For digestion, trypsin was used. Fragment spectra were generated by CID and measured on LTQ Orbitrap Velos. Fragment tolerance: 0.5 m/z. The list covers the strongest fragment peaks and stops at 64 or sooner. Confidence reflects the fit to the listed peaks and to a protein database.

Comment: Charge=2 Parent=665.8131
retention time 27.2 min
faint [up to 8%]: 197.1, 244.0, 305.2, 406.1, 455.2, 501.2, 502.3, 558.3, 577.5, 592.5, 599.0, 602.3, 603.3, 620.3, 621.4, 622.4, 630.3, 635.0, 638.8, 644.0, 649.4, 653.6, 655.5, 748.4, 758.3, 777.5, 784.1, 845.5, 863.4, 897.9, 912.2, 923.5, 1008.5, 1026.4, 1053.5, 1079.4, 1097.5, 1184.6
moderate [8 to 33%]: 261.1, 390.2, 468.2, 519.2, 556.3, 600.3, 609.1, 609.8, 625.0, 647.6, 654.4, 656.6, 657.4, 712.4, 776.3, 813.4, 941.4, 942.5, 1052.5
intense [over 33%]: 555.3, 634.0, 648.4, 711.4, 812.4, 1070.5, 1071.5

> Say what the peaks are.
{"305.2": "y3", "468.2": "y4", "555.3": "y5", "654.4": "y6", "711.4": "y7", "812.4": "y8", "941.4": "y9", "1070.5": "y10", "609.1": "y11^2", "261.1": "b2", "390.2": "b3", "519.2": "b4", "620.3": "b5", "776.3": "b7", "863.4": "b8", "1026.4": "b9", "1097.5": "b10", "1184.6": "b11", "923.5": "y9-H2O", "1052.5": "y10-H2O", "600.3": "y11-H2O^2", "501.2": "b4-H2O", "602.3": "b5-H2O", "758.3": "b7-H2O", "845.5": "b8-H2O", "1008.5": "b9-H2O", "1079.4": "b10-H2O", "748.4": "a7", "656.6": "precursor-H2O^2", "556.3": "y5 iso1", "621.4": "b5 iso1", "655.5": "y6 iso1", "712.4": "y7 iso1", "777.5": "b7 iso1", "813.4": "y8 iso1", "942.5": "y9 iso1", "1071.5": "y10 iso1"}

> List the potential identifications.
LM(ox)EETGVSYASK, probability 99%